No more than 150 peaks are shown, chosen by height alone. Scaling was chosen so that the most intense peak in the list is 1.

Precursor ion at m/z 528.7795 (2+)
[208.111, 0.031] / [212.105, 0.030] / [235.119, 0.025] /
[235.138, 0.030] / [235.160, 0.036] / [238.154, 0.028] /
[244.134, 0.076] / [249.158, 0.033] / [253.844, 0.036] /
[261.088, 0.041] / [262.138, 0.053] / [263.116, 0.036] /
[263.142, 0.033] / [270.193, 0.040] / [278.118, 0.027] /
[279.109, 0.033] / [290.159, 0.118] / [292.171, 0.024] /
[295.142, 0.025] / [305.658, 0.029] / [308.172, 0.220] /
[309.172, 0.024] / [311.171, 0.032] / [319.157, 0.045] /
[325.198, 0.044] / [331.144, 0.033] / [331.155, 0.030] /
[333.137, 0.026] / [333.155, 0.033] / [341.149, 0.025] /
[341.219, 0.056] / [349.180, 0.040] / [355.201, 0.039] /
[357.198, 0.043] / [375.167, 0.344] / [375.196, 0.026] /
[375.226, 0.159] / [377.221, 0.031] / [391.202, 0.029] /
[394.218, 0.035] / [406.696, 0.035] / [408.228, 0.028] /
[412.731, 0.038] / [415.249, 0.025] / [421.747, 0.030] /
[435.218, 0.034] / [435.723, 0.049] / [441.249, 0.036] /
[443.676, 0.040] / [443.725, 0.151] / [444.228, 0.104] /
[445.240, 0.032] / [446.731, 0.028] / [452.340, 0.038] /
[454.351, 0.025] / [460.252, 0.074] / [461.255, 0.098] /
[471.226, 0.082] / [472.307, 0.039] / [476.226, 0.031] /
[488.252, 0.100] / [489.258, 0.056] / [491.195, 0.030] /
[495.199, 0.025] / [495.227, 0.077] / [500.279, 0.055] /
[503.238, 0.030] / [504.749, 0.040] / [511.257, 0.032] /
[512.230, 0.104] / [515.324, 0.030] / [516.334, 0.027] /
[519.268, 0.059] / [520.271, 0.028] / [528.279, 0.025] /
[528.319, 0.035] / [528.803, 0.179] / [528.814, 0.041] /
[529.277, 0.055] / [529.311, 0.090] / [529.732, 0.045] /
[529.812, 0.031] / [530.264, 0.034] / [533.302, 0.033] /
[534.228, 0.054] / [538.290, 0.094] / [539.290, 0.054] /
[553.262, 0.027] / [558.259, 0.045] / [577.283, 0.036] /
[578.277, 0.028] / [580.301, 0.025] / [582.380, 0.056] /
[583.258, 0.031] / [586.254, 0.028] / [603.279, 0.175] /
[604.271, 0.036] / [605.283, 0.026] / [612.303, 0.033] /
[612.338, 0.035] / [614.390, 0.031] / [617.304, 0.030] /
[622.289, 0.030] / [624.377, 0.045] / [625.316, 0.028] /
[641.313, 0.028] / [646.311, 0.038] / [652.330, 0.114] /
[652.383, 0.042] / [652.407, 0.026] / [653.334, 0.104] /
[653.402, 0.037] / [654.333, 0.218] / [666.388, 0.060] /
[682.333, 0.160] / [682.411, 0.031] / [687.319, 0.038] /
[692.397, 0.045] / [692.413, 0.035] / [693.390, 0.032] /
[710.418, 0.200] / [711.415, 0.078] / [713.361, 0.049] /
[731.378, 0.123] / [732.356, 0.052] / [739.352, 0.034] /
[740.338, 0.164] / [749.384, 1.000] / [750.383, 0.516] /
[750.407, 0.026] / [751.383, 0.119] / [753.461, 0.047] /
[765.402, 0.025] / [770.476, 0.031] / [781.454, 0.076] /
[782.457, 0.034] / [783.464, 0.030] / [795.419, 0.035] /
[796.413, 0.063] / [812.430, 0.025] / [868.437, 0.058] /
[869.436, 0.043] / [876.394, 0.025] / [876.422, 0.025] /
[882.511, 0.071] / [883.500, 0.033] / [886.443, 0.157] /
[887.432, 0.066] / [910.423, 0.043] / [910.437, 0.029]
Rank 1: AVHPNYLDK
Match probability: 0.99
Other contenders: none in contention
Modified residues: none
Share of listed intensity explained: 47%
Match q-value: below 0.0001
Source protein: Aspartyl aminopeptidase (DNPEP, Q9ULA0)
Protein positions: 360-368
Protein's organism: Homo sapiens
Neutral mass: 1055.544 Da
Stretches of unproven order: A1-V2
Explained peaks:
262.138 → y(2)
375.226 → y(3)
538.290 → y(4)
652.330 → y(5)
749.384 → y(6)
375.196 → y(6)²⁺
886.443 → y(7)
443.725 → y(7)²⁺
308.172 → b(3)
519.268 → b(5)
682.333 → b(6)
795.419 → b(7)
910.437 → b(8)
731.378 → y(6)-H2O
732.356 → y(6)-NH3
868.437 → y(7)-H2O
435.218 → y(7)-NH3²⁺
290.159 → b(3)-H2O
333.155 → b(6)-NH3²⁺
654.333 → a(6)
375.167 → int PNY
488.252 → int PNYL
512.230 → int HPNY
603.279 → int PNYLD
309.172 → b(3)+i
444.228 → y(7)²⁺+i
489.258 → int PNYL+i
520.271 → b(5)+i
539.290 → y(4)+i
750.383 → y(6)+i
751.383 → y(6)+2i
869.436 → y(7)-H2O+i

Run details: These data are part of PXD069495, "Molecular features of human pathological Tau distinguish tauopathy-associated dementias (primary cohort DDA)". The biological material was derived from Homo sapiens. Sample details: material: cerebral cortex; clinical group: chronic traumatic encephalopathy; extract: sarkosyl-insoluble fraction. Enzyme: trypsin. Instrument = timsTOF Pro.